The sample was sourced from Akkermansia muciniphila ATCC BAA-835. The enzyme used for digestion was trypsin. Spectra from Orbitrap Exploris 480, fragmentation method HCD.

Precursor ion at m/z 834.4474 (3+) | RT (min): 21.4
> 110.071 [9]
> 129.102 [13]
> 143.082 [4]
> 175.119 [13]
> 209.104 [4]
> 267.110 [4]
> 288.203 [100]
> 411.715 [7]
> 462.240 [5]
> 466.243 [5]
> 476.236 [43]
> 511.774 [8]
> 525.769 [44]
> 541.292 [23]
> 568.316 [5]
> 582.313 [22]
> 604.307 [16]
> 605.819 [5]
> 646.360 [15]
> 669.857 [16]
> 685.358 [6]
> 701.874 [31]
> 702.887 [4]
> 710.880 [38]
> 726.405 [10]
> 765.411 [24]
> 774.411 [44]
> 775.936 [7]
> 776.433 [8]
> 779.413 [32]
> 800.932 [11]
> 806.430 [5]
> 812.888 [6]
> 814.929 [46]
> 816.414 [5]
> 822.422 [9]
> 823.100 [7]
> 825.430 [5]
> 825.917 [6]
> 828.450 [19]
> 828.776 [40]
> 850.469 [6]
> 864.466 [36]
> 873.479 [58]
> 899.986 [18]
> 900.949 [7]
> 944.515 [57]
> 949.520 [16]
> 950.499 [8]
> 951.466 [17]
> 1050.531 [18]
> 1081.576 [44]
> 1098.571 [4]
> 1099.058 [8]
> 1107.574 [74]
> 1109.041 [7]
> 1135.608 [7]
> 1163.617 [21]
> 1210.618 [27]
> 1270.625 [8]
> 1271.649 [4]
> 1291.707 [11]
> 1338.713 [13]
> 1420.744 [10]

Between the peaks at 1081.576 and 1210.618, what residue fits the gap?
The step is 129.042; glutamate (E) has residue mass 129.043 and matches it.

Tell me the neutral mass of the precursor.
M = (m/z − 1.00728) × 3 = 2500.320 Da.

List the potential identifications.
{"GIGRETAHEVIKEHAVAVSNDLR": 0.99}

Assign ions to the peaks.
110.071 = H immonium, 175.119 = y1, 209.104 = AH internal, 267.110 = HE internal, 288.203 = y2, 411.715 = b8^2, 466.243 = KEHA internal, 476.236 = b9^2, 525.769 = b10^2, 541.292 = y10^2, 582.313 = b11^2, 604.307 = y5, 605.819 = y11^2, 646.360 = b12^2, 669.857 = y12^2, 685.358 = b7, 701.874 = b13-H2O^2, 710.880 = b13^2, 726.405 = y13^2, 774.411 = y7, 775.936 = y14^2, 776.433 = y14^2 isotope, 779.413 = b14^2, 814.929 = b15^2, 822.422 = b8, 828.450 = precursor-H2O^3, 828.776 = precursor-NH3^3, 864.466 = b16^2, 873.479 = y8, 899.986 = b17^2, 944.515 = y9, 949.520 = b18^2, 951.466 = b9, 1050.531 = b10, 1081.576 = y10, 1098.571 = b21-H2O^2, 1099.058 = b21-NH3^2, 1107.574 = b21^2, 1163.617 = b11, 1210.618 = y11, 1291.707 = b12, 1338.713 = y12, 1420.744 = b13